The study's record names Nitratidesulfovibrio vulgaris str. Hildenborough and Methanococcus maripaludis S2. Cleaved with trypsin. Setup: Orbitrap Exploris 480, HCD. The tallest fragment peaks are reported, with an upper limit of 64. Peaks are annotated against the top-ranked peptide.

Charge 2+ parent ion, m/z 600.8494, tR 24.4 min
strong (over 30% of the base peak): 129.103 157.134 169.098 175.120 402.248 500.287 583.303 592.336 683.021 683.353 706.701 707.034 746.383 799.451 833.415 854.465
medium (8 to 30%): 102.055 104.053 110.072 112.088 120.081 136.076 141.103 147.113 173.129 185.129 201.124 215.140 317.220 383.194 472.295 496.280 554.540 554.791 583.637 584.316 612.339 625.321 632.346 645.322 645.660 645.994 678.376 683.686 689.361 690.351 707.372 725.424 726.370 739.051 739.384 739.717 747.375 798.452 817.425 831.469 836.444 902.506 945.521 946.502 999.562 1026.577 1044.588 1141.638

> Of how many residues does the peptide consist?
It contains 10 residues.

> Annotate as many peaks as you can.
112.09 R-NH3 immonium, 120.08 F immonium, 175.12 y1, 402.25 y3, 592.34 precursor-NH3++, 798.45 y7, 799.45 b7, 945.52 y8, 1026.58 b9, 1044.59 y9

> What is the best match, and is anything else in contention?
RVFPAIDINR
Conf.: high, 99%
Probably co-isolated: KTPGVEIEISGGGSGNGIK (3+), giving 147.11 y1, 317.22 y3, 612.34 b6, 689.36 y8, 725.42 b7, 746.38 y9, 833.42 y10, 854.47 b8, 946.50 y11